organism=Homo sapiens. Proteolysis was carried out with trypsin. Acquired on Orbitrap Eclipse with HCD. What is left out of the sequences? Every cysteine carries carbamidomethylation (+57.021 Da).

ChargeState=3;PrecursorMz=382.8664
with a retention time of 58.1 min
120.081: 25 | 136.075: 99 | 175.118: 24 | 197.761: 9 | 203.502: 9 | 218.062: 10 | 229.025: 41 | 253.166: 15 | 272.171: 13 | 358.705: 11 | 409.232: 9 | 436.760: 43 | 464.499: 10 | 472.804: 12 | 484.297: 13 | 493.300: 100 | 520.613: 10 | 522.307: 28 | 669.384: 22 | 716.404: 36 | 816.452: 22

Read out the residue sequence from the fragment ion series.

With a charge of 3+, the precursor at m/z 382.8664 amounts to 1145.577 Da as a neutral molecule.

Beginning at water plus a proton (19.018), read the y ions from the C-terminus:
y1 175.118: +156.100 = R
y2 272.171: +97.053 = P
y3 409.232: +137.061 = H
y4 522.307: +113.075 = L/I
y5 669.384: +147.077 = F
y6 816.452: +147.068 = F
The whole peptide (MH+) lies 330.13 above the last y ion, matching a gap, left open

Reading, N- to C-terminus: [gap 330.13]FFLHPR (unresolved stretches are given as masses). L = Leu or Ile.

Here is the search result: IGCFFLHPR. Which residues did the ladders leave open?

330.13: IGC[Carbamidomethyl], 330.136 by calculation
Peptide mass: 1145.580 Da (calculated).

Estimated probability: 0.99
Annotation:
175.118: y1
272.171: y2
409.232: y3
522.307: y4
669.384: y5
816.452: y6
120.081: imm(F)